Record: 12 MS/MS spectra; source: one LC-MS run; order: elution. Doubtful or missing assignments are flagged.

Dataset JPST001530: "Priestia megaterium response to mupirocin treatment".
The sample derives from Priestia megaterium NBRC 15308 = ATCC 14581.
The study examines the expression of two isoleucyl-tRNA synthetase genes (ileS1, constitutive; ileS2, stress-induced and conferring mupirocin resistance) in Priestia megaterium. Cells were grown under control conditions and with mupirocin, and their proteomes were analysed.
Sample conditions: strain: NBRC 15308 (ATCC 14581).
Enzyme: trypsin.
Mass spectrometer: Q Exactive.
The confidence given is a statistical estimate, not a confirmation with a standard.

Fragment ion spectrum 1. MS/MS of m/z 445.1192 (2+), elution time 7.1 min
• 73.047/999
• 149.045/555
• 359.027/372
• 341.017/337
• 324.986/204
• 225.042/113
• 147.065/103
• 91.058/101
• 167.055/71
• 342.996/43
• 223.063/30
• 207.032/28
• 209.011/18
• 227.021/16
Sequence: not identified

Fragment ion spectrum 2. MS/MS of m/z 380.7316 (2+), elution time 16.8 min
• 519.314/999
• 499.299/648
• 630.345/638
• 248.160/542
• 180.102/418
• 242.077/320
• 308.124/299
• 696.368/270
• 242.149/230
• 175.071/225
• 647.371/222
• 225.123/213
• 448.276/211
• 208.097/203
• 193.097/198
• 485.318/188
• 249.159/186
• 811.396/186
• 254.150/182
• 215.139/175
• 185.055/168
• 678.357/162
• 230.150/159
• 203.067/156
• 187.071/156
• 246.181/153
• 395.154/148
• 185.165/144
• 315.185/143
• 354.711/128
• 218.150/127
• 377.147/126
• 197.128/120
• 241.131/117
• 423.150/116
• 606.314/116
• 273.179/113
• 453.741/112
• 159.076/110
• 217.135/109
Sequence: LQASITK
Estimated confidence: moderate, 80%
Fragment annotation:
m/z 225.123: b2-NH3
m/z 230.150: y2-H2O
m/z 242.149: b2
m/z 248.160: y2
m/z 315.185: y6-H2O(2+)
m/z 448.276: y4
m/z 519.314: y5
m/z 630.345: y6-NH3
m/z 647.371: y6

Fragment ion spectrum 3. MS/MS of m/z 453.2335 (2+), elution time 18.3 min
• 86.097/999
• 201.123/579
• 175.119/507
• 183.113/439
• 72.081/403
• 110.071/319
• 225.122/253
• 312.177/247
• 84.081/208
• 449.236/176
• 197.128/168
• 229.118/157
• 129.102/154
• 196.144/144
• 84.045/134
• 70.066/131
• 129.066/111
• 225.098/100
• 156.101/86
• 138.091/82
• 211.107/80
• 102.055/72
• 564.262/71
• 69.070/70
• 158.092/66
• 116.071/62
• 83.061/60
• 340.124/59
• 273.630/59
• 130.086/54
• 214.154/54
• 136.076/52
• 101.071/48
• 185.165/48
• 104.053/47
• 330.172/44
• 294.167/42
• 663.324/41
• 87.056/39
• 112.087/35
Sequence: unassigned

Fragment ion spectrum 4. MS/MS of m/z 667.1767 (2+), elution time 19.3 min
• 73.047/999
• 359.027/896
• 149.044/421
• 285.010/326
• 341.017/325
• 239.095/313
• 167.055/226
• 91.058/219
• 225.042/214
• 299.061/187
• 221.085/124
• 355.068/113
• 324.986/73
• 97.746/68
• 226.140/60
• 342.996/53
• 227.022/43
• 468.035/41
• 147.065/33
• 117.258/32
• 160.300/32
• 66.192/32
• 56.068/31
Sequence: no confident match

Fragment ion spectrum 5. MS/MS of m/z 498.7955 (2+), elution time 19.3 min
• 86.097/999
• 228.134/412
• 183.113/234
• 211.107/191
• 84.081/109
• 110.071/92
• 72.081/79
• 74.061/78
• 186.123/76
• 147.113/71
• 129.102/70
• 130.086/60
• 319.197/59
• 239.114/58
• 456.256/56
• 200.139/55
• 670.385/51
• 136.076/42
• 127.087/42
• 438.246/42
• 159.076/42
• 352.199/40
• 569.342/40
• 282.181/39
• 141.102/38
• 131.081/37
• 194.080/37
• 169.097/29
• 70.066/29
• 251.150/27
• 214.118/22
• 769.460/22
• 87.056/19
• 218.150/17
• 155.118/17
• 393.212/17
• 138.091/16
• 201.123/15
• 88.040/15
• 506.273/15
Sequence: LNVTIHTAK
Estimated confidence: strong, 90%
Fragment annotation:
m/z 72.081: imm(V)
m/z 74.061: imm(T)
m/z 84.081: imm(K-NH3)
m/z 86.097: imm(L/I)
m/z 87.056: imm(N)
m/z 110.071: imm(H)
m/z 129.102: y1-H2O
m/z 130.086: y1-NH3
m/z 147.113: y1
m/z 186.123: int NV-CO
m/z 200.139: a2
m/z 201.123: y2-NH3
m/z 211.107: b2-NH3
m/z 214.118: int NV
m/z 218.150: y2
m/z 228.134: b2
m/z 239.114: int HT
m/z 251.150: int IH
m/z 319.197: y3
m/z 352.199: int TIH
m/z 438.246: y4-H2O
m/z 456.256: y4
m/z 569.342: y5
m/z 670.385: y6
m/z 769.460: y7

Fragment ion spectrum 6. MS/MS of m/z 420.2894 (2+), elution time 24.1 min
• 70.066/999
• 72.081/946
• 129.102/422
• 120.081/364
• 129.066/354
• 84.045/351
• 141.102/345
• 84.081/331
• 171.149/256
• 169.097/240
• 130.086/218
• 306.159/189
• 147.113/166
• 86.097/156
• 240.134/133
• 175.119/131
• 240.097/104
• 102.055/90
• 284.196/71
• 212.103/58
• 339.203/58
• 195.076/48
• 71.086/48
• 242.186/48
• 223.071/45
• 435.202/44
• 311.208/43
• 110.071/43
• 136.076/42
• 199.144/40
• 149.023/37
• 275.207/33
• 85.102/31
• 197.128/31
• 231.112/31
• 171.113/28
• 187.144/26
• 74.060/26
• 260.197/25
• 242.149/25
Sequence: unidentified

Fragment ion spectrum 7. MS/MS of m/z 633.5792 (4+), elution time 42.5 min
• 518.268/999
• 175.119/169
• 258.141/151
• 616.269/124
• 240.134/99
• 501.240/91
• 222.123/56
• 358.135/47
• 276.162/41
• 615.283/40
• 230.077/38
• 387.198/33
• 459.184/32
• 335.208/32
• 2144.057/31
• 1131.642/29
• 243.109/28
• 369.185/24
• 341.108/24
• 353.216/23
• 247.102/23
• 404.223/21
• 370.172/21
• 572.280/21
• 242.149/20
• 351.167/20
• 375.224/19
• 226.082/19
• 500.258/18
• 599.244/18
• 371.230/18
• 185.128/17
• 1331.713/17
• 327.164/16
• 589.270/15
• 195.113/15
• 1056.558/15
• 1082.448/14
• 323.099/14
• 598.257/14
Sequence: no peptide assigned

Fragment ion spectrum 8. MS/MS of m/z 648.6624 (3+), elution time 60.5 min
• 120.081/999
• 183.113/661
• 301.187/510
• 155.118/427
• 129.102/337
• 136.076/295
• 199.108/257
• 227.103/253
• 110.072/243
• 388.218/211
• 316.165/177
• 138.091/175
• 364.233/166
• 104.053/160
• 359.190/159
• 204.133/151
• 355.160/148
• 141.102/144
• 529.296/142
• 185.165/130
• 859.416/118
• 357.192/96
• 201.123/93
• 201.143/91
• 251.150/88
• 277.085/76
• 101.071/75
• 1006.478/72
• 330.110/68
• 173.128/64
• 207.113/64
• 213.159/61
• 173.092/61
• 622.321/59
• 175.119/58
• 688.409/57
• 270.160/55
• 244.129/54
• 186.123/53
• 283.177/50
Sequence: IIHLATGMPEQMAYSPGK
Estimated confidence: strong, 90%
Fragment annotation:
m/z 101.071: imm(Q)
m/z 104.053: imm(M)
m/z 110.072: imm(H)
m/z 129.102: y1-H2O
m/z 136.076: imm(Y)
m/z 186.123: y2-H2O
m/z 204.133: y2
m/z 283.177: y3-H2O
m/z 301.187: y3
m/z 355.160: int PEQ
m/z 364.233: b3
m/z 388.218: y4
m/z 622.321: y6
m/z 688.409: b7-H2O
m/z 859.416: y16(2+)

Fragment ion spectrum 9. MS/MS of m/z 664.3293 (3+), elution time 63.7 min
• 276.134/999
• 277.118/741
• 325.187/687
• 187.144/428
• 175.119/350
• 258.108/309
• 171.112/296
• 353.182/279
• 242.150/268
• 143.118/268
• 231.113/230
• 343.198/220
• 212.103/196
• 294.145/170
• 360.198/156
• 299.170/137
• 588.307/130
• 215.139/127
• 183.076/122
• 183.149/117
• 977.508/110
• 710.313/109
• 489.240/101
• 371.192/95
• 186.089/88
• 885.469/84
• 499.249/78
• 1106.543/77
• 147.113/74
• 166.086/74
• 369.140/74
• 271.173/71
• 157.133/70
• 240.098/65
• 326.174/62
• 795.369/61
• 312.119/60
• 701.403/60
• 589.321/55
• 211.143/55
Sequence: unidentified

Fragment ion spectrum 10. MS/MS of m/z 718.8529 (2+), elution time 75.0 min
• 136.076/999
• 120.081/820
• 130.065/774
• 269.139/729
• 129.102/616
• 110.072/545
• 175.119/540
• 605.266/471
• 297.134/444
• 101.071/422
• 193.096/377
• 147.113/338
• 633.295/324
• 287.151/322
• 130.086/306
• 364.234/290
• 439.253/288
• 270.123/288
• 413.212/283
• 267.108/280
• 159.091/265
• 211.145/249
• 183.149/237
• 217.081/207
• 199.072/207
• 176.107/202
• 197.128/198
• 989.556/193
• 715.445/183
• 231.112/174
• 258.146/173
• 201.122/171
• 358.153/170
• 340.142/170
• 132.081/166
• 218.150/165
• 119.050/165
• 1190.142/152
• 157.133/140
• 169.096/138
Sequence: unassigned

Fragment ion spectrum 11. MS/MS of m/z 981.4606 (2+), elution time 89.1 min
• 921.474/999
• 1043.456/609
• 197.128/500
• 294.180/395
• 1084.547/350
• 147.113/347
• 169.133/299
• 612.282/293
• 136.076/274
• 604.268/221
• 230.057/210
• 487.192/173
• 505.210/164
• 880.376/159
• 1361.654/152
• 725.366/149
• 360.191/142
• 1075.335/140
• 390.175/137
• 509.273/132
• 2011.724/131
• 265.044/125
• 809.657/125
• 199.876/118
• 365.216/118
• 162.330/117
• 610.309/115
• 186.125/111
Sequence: unidentified

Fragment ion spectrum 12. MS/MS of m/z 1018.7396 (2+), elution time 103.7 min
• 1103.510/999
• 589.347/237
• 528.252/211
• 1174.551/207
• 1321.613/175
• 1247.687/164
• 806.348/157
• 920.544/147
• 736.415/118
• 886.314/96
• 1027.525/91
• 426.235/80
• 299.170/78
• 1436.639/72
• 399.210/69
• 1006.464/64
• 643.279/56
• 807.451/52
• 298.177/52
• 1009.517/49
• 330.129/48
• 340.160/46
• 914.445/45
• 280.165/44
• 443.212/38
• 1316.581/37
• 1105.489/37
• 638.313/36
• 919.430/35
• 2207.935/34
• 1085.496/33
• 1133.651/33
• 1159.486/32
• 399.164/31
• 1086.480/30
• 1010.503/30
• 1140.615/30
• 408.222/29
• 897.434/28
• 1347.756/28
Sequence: unidentified